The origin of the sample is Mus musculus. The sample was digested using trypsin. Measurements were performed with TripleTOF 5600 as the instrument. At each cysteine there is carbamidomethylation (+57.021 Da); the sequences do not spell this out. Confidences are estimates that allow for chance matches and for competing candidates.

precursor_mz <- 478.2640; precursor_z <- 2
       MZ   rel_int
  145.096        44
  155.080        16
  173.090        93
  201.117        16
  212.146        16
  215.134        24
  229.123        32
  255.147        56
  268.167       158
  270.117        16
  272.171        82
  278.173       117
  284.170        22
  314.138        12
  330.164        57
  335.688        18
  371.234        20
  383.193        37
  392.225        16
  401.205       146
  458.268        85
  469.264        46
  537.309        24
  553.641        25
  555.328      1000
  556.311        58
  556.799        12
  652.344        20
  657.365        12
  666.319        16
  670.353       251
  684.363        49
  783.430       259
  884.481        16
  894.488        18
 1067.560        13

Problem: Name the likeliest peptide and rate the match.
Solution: ATLDPSVPR
Match probability: 0.99

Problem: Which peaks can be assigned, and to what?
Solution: a2 (145.10) | b2-H2O (155.08) | b2 (173.09) | y2-NH3 (255.15) | b3-H2O (268.17) | y2 (272.17) | int(TLD) (330.16) | y3 (371.23) | b4-H2O (383.19) | y7²⁺ (392.23) | b4 (401.21) | y4 (458.27) | precursor-H2O²⁺ (469.26) | y5-H2O (537.31) | y5 (555.33) | y6-H2O (652.34) | y6 (670.35) | b7 (684.36) | y7 (783.43) | y8 (884.48)

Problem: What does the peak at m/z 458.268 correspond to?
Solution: The peak at m/z 458.268 is the ion y4, which here means the last 4 residues (SVPR), charge 1+.

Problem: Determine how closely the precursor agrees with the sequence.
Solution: The error is 0.0 ppm, given a calculated m/z of 478.2640.

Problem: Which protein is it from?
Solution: Cytochrome P450 2B10 (Cyp2b10, P12791), residues 254 to 262.